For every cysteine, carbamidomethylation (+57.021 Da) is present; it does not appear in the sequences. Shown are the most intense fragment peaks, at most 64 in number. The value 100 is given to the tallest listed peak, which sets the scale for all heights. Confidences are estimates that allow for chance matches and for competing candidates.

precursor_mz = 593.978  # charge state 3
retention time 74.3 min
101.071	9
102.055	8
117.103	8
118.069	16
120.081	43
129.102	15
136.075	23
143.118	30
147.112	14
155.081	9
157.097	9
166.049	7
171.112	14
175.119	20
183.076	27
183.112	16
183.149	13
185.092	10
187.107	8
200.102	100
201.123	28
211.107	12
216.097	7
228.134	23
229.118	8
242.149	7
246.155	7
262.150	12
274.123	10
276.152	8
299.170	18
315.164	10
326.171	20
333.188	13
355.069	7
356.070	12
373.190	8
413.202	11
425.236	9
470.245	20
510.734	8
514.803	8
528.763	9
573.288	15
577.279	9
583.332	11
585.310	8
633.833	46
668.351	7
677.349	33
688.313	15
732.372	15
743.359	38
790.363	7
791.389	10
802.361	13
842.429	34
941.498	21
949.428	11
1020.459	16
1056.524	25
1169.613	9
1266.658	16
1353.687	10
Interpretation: AQVQSPLDVVCIHASR
Probability correct: 99%
Modified residues: only the fixed ones; Molecular formula: C75H126N24O24S; Cleavages seen: 14 of 15; From protein: Clathrin adaptor alpha/beta/gamma-adaptin appendage Ig-like subdomain domain-containing protein (AXG93_4102s1020, A0A176VW45); Measured neutral mass: 1778.912 Da
Interpreted peaks:
101.071	9 "Imm-Q"
102.055	8 "?"
117.103	8 "?"
118.069	16 "?"
120.081	43 "?"
129.102	15 "?"
136.075	23 "?"
143.118	30 "?"
147.112	14 "?"
155.081	9 "?"
157.097	9 "SP-CO internal"
166.049	7 "?"
171.112	14 "?"
175.119	20 "y1"
183.076	27 "b2-NH3"
183.112	16 "?"
183.149	13 "?"
185.092	10 "SP internal"
187.107	8 "?"
200.102	100 "b2"
201.123	28 "LD-CO internal"
211.107	12 "?"
216.097	7 "QS internal"
228.134	23 "QV internal"
229.118	8 "LD internal"
242.149	7 "?"
246.155	7 "?"
262.150	12 "y2"
274.123	10 "CI internal"
276.152	8 "?"
299.170	18 "b3"
315.164	10 "VQS internal"
326.171	20 "PLD internal"
333.188	13 "y3"
355.069	7 "?"
356.070	12 "?"
373.190	8 "VCI internal"
413.202	11 "y7-NH3^2+"
425.236	9 "PLDV internal"
470.245	20 "y4"
510.734	8 "?"
514.803	8 "?"
528.763	9 "y9^2+"
573.288	15 "?"
577.279	9 "?"
583.332	11 "y5"
585.310	8 "y10^2+"
633.833	46 "y11^2+"
668.351	7 "?"
677.349	33 "y12^2+"
688.313	15 "?"
732.372	15 "y13-H2O^2+"
743.359	38 "y6"
790.363	7 "?"
791.389	10 "?"
802.361	13 "?"
842.429	34 "y7"
941.498	21 "y8"
949.428	11 "?"
1020.459	16 "?"
1056.524	25 "y9"
1169.613	9 "y10"
1266.658	16 "y11"
1353.687	10 "y12"

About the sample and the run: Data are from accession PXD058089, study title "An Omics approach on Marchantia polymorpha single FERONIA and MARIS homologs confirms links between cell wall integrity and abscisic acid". The sample was taken from Marchantia polymorpha. Sample details: run type: fraction series; material: thallus with rhizoids; pooled conditions: Tak-1, Tak-2, Mpfer-1, Mpmri-1; extract: strong cation exchange fractionation; fraction: SCX fraction 7. The digestion used trypsin. These are HCD spectra acquired on Q Exactive Plus.